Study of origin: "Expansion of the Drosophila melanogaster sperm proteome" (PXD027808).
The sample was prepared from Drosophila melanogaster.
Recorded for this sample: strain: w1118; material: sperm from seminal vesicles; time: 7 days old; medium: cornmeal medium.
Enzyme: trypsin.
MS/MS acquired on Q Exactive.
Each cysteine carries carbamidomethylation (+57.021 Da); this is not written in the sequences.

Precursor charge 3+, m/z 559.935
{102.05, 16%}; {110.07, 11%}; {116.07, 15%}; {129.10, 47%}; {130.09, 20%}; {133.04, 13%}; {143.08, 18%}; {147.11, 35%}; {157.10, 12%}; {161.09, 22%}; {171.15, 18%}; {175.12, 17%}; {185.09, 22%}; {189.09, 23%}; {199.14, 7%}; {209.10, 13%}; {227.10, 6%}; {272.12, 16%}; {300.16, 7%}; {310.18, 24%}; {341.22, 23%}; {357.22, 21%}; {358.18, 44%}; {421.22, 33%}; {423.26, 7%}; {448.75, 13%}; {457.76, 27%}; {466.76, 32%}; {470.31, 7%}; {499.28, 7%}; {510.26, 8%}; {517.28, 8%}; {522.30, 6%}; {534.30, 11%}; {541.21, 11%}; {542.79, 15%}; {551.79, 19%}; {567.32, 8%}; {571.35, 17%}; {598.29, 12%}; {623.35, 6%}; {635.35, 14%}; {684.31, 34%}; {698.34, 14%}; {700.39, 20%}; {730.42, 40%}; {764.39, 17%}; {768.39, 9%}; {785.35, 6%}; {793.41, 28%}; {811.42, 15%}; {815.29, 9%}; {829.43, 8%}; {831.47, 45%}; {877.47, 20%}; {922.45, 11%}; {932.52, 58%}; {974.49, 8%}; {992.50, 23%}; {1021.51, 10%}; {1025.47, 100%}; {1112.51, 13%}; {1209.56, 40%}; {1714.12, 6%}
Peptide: RSNPNDTEETIVM[Oxidation]R (highly likely, 90%)
Formula: C66H112N22O27S; From protein: Male fertility factor kl3 (kl-3, A8Y5B7); Observed mass: 1676.783 Da
Peak assignments: 175.12 y1 | 421.22 y3 | 534.30 y4 | 635.35 y5 | 764.39 y6 | 358.18 b3 | 684.31 b6 | 785.35 b7 | 357.22 y3-64 | 470.31 y4-64 | 517.28 y4-17 | 571.35 y5-64 | 700.39 y6-64 | 829.43 y7-64 | 102.05 E immonium
Likely co-fragmented peptide: AHTCACNTDPSPCGLGHQEK [z=4] - 147.11 y1 | 209.10 b2 | 541.21 b5 | 598.29 y5 | 815.29 b7 | 1025.47 y9 | 1112.51 y10 | 1209.56 y11